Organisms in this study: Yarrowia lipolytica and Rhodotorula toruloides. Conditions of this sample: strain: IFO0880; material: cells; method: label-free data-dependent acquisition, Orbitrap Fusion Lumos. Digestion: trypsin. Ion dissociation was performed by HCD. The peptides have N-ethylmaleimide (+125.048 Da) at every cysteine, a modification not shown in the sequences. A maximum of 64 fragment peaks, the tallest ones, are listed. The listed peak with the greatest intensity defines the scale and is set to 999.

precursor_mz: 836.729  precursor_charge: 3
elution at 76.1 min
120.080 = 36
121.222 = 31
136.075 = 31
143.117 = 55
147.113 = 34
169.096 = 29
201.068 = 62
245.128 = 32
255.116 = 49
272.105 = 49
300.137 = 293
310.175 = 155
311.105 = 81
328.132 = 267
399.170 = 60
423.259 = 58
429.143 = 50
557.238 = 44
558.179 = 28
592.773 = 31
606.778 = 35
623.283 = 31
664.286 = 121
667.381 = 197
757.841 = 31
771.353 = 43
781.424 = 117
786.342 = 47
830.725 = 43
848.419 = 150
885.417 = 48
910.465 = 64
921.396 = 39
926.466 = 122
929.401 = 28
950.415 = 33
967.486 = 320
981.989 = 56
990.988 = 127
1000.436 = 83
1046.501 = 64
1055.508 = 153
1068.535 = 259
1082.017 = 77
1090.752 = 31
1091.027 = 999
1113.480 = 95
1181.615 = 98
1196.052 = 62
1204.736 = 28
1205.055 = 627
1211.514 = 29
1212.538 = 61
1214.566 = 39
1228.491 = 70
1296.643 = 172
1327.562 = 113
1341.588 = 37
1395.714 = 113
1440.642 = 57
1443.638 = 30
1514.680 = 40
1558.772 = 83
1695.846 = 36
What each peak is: 147.113: y(1) +K, 310.175: y(2) +Y, 423.259: y(3) +I, 667.381: y(5) +PF, 781.424: y(6) +N, 910.465: y(7) +E, 967.486: y(8) +G, 1068.535: y(9) +T, 1181.615: y(10) +L, 1296.643: y(11) +D, 1395.714: y(12) +V, 1558.772: y(13) +Y, 1695.846: y(14) +H, 848.419: y(14)^2, 926.466: y(16)^2 +GV, 990.988: y(17)^2 +E, 1055.508: y(18)^2 +E, 1091.027: y(19)^2 +A, 1205.055: y(20)^2 +C, 328.132: b(2) +VC, 399.170: b(3) +A, 557.238: b(9)^2, 1212.538: b(10) +V, 1327.562: b(11) +D, 664.286: b(11)^2, 1440.642: b(12) +L, 771.353: b(13)^2 +T, 921.396: b(16)^2 +GEN, 981.989: y(17)-H2O^2, 1046.501: y(18)-H2O^2, 1082.017: y(19)-H2O^2, 1196.052: y(20)-H2O^2, 300.137: a(2), 830.725: prec-H2O^3, 245.128: int. PF, 429.143: int. CAE, 120.080: immonium F, 136.075: immonium Y
Shortlist:
* VCAEEGVHYVDLTGENPFIYK (near certain)
Theoretical neutral mass: 2507.1679 Da
Precursor neutral mass: 2507.165 Da